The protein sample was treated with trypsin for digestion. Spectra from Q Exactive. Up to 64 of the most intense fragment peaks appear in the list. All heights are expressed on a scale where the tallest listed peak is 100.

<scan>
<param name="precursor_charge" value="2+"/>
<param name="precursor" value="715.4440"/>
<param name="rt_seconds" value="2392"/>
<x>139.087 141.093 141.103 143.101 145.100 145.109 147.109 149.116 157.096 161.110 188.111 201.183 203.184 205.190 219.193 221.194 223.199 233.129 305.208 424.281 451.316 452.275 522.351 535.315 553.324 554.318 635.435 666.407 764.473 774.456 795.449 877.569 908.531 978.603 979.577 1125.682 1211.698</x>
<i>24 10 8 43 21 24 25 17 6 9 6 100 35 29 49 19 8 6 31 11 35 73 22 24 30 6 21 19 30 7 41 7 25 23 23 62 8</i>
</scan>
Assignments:
451.316	y1 +K(itraq8)
522.351	y2 +A
635.435	y3 +L
764.473	y4 +E
877.569	y5 +I
978.603	y6 +T
452.275	b1 +(itraq8)-F
553.324	b2 +T
666.407	b3 +I
795.449	b4 +E
908.531	b5 +L
979.577	b6 +A
535.315	b2-H2O
424.281	a1
305.208	cleaved tag
Ranking:
1. (itraq8)-FTIELAK(itraq8), probability 99%
Mods: an iTRAQ 8-plex tag on the N-terminus and an iTRAQ 8-plex tag on K7; Theoretical neutral mass: 1428.8802 Da; Share of listed intensity explained: 44%; Cleavages seen: 6 of 6; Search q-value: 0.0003; Measured neutral mass: 1428.873 Da; Residues whose order the peaks leave open: none